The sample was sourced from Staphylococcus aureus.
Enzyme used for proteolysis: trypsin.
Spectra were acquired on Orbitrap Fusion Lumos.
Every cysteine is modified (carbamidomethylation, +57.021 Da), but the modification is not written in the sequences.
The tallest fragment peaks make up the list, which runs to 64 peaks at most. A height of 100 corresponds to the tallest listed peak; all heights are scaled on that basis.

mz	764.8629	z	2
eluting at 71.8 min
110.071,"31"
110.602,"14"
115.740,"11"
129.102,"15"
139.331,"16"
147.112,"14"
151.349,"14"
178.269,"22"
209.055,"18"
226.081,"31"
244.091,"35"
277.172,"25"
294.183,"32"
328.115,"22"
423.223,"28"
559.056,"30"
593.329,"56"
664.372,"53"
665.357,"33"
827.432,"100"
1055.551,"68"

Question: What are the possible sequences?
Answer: ENTEDIYAGIEFK [very strong, 99%]

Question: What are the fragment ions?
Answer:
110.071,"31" [none]
110.602,"14" [none]
115.740,"11" [none]
129.102,"15" [y1-H2O]
139.331,"16" [none]
147.112,"14" [y1]
151.349,"14" [none]
178.269,"22" [none]
209.055,"18" [none]
226.081,"31" [b2-H2O]
244.091,"35" [b2]
277.172,"25" [none]
294.183,"32" [y2]
328.115,"22" [b3-NH3]
423.223,"28" [y3]
559.056,"30" [none]
593.329,"56" [y5]
664.372,"53" [y6]
665.357,"33" [none]
827.432,"100" [y7]
1055.551,"68" [y9]